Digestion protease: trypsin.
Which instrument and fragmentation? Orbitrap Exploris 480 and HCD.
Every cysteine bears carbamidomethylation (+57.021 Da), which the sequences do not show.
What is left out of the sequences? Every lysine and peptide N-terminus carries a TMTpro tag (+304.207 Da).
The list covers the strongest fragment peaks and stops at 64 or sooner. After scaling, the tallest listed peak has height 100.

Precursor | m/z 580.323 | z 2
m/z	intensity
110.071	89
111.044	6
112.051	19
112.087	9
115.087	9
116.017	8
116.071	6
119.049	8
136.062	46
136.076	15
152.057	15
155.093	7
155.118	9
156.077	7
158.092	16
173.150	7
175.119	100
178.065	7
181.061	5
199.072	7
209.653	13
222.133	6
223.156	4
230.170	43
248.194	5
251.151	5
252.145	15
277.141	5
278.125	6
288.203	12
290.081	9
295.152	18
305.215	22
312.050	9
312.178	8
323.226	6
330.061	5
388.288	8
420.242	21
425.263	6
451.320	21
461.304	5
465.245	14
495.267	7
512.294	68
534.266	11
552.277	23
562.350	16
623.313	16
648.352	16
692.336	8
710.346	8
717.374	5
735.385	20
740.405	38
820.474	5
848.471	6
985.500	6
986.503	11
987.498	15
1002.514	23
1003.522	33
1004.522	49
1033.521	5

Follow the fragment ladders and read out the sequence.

From precursor m/z 580.323 and charge 2+, the neutral mass comes to 1158.631 Da.

Series: y; read from: C-terminus; start: water plus a proton (19.018):
y1 175.119: +156.101 = R
y2 312.178: +137.059 = H
y3 425.263: +113.085 = L/I
y4 512.294: +87.031 = S
y6 740.405: +228.111 = a gap (could be D + L/I, or E + V, or M + P, in either order)
From the end of the y ladder to the whole peptide (MH+): 419.23 = D with the terminal +304.21

The b-ion series, read from the N-terminus, with a start of 1.007 (one proton):
b1 420.242: +419.235 = D with the terminal +304.21
b3 648.352: +228.110 = a gap (could be D + L/I, or E + V, or M + P, in either order)
b4 735.385: +87.033 = S
b5 848.471: +113.086 = L/I
MH+ - H2O - last b ion: 293.16 = a gap (could be H + R, in either order)

These singly charged ions give only part of the sequence: D<gap 228.110>SLHR. I and L are not distinguished.

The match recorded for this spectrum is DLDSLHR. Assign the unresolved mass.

Gap 228.110 -> LD (228.111)
Calculated mass 1158.632 Da; observed 1158.631 Da.

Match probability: 0.99
Peak identities: 175.119 [y1]; 312.178 [y2]; 425.263 [y3]; 512.294 [y4]; 740.405 [y6]; 420.242 [b1]; 648.352 [b3]; 735.385 [b4]; 848.471 [b5]; 158.092 [y1-NH3]; 295.152 [y2-NH3]; 495.267 [y4-NH3]; 717.374 [b4-H2O]; 820.474 [a5]; 110.071 [imm(H)]; 112.087 [imm(R-NH3)]; 305.215 [whole tag]